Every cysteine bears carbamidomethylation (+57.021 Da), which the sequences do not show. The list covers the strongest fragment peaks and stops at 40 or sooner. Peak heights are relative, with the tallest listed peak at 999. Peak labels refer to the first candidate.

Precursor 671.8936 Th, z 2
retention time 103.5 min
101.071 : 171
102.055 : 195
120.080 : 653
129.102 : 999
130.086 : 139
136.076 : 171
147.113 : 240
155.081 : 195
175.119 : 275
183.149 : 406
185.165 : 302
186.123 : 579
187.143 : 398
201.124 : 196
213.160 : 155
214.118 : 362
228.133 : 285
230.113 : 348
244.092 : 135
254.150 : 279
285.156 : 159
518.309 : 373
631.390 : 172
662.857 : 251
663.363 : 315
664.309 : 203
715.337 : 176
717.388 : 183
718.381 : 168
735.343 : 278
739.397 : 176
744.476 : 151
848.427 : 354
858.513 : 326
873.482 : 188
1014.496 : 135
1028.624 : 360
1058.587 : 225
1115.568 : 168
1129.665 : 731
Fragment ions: 175.119 (y_1) | 518.309 (y_4) | 631.390 (y_5) | 744.476 (y_6) | 858.513 (y_7) | 1028.624 (y_9) | 1129.665 (y_10) | 214.118 (b_2) | 186.123 (a_2) | 285.156 (internal GLN) | 120.080 (immonium F)
Best match: NVTGLNLLPFVR, 99%
Modified residues: none
Calculated monoisotopic mass: 1341.7769 Da
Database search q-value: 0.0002
Measured neutral mass: 1341.773 Da

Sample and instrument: The peptides come from proteins digested with trypsin. Spectra were acquired by HCD fragmentation; the instrument was Orbitrap Exploris 480.